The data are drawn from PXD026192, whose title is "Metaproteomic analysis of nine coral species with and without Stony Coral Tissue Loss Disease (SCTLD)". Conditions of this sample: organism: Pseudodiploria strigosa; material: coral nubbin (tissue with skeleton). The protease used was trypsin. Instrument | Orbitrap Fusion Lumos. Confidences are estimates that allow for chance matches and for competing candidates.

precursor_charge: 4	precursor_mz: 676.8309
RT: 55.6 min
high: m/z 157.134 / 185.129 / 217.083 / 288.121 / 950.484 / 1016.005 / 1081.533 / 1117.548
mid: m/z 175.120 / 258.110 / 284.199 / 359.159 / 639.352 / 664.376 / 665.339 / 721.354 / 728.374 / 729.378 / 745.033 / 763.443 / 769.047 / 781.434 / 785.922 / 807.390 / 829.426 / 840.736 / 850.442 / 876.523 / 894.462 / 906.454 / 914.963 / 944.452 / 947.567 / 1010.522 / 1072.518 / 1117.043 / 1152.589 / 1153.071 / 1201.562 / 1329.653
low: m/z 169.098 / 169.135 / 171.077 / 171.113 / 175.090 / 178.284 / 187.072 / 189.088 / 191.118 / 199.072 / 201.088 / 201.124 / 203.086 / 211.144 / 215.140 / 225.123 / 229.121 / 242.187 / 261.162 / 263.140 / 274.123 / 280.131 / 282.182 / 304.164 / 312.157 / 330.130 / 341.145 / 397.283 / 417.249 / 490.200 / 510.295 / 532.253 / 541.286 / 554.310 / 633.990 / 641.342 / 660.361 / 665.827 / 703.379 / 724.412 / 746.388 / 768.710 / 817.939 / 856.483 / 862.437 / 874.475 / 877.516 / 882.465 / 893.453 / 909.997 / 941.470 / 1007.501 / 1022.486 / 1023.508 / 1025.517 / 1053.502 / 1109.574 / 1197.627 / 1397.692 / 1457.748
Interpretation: AITDAAMMAEELKKEQDTSAH(+15.99)LER [0.55]
Measured neutral mass: 2703.294 Da
Marked peaks:
- 157.134: a2
- 171.077: int. TS-H2O
- 175.090: int. AM-CO
- 175.120: y1
- 185.129: b2
- 187.072: int. DA
- 189.088: int. TS
- 199.072: int. TD-H2O
- 201.088: int. AE
- 203.086: int. AM
- 215.140: int. IT
- 217.083: int. TD
- 242.187: int. LK
- 258.110: int. EQ
- 274.123: int. AAM
- 288.121: int. TDA
- 304.164: y2
- 330.130: int. AEE
- 359.159: int. TDAA
- 417.249: y3
- 633.990: y16+++
- 641.342: y5
- 721.354: y18+++
- 728.374: y6
- 729.378: y12++
- 745.033: y19+++
- 768.710: y20+++
- 769.047: y20+++ M+1
- 785.922: y13++
- 829.426: y7
- 840.736: y22+++
- 850.442: y14++
- 906.454: y15-NH3++
- 914.963: y15++
- 941.470: y16-H2O++
- 944.452: y8
- 950.484: y16++
- 1016.005: y17++
- 1072.518: y9
- 1081.533: y18++
- 1117.043: y19++
- 1117.548: y19++ M+1
- 1201.562: y10
- 1329.653: y11
- 1457.748: y12